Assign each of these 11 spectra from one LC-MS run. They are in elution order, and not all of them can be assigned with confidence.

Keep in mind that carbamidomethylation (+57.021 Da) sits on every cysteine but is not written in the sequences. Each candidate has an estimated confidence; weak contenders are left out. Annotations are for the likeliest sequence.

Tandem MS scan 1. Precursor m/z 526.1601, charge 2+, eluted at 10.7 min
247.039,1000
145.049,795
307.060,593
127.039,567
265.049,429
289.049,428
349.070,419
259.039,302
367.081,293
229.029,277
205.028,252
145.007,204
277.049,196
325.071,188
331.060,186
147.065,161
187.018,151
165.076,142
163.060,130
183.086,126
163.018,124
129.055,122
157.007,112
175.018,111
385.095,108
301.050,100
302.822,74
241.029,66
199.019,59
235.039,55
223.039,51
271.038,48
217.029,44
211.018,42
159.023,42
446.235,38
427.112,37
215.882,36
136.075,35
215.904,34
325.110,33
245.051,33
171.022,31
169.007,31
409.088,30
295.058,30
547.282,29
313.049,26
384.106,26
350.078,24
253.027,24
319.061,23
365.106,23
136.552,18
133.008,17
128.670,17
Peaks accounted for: -
Peptide call: not identified

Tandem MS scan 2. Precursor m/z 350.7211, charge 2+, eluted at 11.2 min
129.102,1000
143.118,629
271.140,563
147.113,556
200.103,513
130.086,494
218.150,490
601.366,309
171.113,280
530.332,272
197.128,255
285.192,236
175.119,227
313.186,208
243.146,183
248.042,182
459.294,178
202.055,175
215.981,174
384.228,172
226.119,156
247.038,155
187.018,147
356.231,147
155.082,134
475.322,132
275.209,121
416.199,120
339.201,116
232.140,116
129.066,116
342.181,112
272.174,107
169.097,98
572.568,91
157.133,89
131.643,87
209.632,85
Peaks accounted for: 147.113: y1+ | 218.150: y2+ | 459.294: y5+ | 530.332: y6+ | 601.366: y7+ | 171.113: b2+ | 129.102: y1-H2O+ | 130.086: y1-NH3+ | 143.118: a2+ | 200.103: int. AAG | 271.140: int. AAGA | 313.186: int. AGAI
Peptide call: VAAGAIAK
Posterior probability: 0.85
Also possible: none of these (prob. 0.15)
Source protein: Chorismate synthase (aroC, B4EZG9); Residues: 135-142; Species: Proteus mirabilis

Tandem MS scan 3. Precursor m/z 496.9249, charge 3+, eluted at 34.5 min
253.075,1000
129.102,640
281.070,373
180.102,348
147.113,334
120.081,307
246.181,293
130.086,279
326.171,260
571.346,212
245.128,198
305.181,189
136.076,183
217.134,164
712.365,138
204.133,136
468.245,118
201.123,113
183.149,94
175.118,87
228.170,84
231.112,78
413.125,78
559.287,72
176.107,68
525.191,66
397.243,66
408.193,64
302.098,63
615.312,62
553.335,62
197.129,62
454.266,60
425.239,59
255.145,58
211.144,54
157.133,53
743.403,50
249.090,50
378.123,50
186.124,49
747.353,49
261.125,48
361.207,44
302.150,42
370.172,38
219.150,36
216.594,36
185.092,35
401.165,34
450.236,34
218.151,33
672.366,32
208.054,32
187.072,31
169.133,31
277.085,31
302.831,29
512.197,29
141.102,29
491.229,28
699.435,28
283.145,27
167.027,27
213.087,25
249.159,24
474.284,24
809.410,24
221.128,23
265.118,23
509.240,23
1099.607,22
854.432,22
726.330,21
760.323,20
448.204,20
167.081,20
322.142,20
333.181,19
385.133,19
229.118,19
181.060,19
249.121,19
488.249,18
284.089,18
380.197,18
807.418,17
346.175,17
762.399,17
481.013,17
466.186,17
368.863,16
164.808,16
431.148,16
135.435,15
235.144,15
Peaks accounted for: -
Peptide call: no reliable match

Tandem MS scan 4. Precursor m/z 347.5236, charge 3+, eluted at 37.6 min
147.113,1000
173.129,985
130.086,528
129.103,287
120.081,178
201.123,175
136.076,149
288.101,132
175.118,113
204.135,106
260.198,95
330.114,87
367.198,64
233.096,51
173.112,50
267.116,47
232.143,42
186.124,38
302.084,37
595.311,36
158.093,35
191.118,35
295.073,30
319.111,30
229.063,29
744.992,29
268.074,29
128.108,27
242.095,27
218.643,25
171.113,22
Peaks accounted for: -
Peptide call: no reliable match

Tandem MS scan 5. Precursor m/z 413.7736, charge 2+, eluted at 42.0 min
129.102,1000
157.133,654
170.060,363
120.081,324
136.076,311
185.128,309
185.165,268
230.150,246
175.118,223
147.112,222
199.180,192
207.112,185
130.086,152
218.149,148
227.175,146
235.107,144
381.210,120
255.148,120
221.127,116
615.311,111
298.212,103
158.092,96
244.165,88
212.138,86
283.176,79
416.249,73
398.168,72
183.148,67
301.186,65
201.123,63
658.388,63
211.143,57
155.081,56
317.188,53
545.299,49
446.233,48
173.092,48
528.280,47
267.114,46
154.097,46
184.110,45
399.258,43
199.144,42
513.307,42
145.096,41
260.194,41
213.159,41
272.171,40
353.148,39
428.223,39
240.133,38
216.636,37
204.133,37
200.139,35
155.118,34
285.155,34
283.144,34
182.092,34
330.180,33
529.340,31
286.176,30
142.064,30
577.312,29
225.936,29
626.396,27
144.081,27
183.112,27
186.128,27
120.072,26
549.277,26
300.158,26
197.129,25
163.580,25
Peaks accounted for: -
Peptide call: no peptide assigned

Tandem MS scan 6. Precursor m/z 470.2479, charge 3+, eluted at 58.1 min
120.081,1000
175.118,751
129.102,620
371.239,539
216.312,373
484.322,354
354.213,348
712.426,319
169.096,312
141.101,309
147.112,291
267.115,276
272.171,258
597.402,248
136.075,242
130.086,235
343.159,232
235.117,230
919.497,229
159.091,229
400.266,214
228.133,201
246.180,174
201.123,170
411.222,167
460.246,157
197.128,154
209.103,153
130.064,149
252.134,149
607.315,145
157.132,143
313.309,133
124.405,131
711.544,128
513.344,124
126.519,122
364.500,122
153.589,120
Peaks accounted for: -
Peptide call: no confident match

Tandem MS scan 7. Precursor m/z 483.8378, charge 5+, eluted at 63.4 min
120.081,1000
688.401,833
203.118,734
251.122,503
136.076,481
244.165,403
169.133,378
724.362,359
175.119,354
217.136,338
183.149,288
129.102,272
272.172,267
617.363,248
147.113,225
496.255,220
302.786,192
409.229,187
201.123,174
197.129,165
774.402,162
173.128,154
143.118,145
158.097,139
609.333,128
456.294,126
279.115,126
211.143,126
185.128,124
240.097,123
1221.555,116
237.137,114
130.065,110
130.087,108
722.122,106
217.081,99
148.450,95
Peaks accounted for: 175.119: y1+ | 496.255: y4+ | 609.333: y5+ | 201.123: b2+ | 173.128: a2+ | 244.165: a3+ | 136.076: Imm-Y
Peptide call: SIAERYGVDADICLENISYAR
Posterior probability: 0.60
Also possible: none of these (prob. 0.40)

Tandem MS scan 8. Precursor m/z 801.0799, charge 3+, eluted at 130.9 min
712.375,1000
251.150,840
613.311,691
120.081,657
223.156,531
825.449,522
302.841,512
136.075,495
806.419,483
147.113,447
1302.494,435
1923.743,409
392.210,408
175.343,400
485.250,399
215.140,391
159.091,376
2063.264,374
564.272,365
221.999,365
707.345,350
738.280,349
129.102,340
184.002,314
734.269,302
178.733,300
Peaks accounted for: -
Peptide call: unidentified

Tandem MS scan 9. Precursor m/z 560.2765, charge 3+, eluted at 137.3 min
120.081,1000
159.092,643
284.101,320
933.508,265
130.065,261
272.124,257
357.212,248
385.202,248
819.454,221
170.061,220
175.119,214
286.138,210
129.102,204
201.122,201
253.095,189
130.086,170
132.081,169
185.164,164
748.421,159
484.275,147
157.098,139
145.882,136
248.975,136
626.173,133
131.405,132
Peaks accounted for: -
Peptide call: unknown

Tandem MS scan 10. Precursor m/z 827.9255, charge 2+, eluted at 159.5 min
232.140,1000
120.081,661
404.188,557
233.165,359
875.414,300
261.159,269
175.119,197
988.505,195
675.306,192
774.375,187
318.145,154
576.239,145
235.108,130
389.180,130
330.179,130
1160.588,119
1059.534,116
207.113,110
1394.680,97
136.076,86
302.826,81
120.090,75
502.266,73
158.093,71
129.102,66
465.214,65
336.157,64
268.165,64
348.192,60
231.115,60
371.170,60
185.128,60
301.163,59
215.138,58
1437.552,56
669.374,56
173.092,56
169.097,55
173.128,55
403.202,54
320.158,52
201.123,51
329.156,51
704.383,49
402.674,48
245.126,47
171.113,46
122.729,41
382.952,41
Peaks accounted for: -
Peptide call: none found

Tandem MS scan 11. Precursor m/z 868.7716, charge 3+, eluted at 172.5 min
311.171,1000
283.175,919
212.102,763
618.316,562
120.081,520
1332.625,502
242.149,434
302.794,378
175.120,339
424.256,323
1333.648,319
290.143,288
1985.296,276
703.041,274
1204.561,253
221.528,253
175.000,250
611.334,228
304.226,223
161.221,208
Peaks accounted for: -
Peptide call: unidentified

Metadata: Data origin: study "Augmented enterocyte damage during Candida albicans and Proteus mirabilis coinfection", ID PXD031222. Species listed for the study: Candida albicans and Proteus mirabilis HI4320. Experimental condition: strain: HI4320; medium: KBM cell culture medium; treatment: none (unconditioned medium); time: 5 h. Digestion protease: trypsin. The instrument was Q Exactive HF.